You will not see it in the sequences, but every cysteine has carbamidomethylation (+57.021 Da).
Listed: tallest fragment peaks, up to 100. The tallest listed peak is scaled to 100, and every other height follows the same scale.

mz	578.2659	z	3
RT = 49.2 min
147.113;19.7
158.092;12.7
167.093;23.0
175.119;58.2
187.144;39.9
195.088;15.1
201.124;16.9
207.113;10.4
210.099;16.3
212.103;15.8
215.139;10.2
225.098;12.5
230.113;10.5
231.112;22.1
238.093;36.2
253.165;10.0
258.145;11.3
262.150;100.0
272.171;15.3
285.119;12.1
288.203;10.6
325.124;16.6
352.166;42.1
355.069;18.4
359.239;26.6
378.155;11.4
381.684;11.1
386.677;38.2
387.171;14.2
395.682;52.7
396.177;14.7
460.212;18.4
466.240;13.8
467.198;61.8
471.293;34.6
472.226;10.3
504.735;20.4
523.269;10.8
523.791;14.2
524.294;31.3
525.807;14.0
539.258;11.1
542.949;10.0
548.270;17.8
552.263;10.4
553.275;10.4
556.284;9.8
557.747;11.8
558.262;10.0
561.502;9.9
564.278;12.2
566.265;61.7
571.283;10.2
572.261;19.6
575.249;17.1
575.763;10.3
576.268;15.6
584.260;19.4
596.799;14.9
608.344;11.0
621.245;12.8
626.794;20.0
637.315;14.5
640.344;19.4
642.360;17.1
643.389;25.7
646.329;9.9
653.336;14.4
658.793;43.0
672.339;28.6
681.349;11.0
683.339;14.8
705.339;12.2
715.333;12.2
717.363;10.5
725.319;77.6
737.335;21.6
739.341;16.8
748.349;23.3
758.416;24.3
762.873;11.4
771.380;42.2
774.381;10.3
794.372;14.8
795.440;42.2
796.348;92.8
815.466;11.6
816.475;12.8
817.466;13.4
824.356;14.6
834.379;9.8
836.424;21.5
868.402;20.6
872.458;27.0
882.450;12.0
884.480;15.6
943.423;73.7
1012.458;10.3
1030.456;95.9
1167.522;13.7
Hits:
  (+43.01)-GHSAAVHSFAFSNDSR | 0.99
Molecular formula: C73H105N25O25
Error: +2.6 ppm
Matched intensity: 45%
Backbone bonds with an ion: 10 of 15
Source protein: Transducin beta-like protein 2 (TBL2, Q9Y4P3)
Protein positions: 277-292
Neutral mass: 1731.776 Da
Marked peaks: y2 (262.150), y9 (1030.456), y7 (796.348), y6 (725.319), y8 (943.423), b5 (467.198), b6 (566.265), y1 (175.119), b8^2+ (395.682), b7^2+ (352.166), b8-18^2+ (386.677), b2 (238.093), y14^2+ (748.349), b10^2+ (504.735), precursor-18^3+ (572.261), y10^2+ (584.260), b9-18^2+ (460.212), y14-18^2+ (739.341), b3 (325.124), a2 (210.099), internal-SAA-18 (212.103), y10 (1167.522), y1-17 (158.092), b5-18^2+ (225.098), b4-18 (378.155), internal-SAA (230.113)

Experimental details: Sample from Homo sapiens. Recorded for this sample: strain: NB4; material: cells; medium: RPMI-1640; method: label-free nanoLC-MS/MS, Q Exactive, Top10 HCD. The peptides come from proteins digested with trypsin. The experiment used HCD for fragmentation.